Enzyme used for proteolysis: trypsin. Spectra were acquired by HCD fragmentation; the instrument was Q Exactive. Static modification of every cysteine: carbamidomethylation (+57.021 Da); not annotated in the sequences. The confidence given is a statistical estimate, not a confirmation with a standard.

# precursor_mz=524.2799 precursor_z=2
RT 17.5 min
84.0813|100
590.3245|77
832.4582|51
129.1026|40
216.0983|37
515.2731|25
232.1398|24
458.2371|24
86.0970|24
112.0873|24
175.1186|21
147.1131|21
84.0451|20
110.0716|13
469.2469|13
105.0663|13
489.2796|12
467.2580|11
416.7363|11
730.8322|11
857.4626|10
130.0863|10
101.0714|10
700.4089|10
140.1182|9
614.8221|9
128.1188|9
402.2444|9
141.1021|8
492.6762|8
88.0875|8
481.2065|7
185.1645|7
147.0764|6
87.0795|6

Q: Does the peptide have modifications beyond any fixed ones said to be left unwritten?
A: Modified: yes (a diglycine remnant of ubiquitin on K3).

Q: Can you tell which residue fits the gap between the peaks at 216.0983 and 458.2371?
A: Measured gap 242.1388 versus residue mass 242.1379: a match to lysine (K) with a diglycine remnant of ubiquitin.

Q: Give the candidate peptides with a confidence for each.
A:
#1 SQK[+114.0429]TSGIGR (99%)

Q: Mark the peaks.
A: immonium Q-17 84.0451 | immonium L/I 86.0970 | immonium Q 101.0714 | immonium R-17 112.0873 | y1 175.1186 | b2 216.0983 | y2 232.1398 | y4 402.2444 | y7(2+) 416.7363 | b3 458.2371 | y5 489.2796 | parent-18(2+) 515.2731 | y6 590.3245 | y7 832.4582

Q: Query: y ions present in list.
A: y1, y2, y4, y5, y6 and y7.

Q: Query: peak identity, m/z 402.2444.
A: m/z 402.2444 is y4: the last 4 residues (GIGR), charge 1+.

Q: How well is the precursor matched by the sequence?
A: The computed m/z is 524.2807; the error is therefore -1.5 ppm.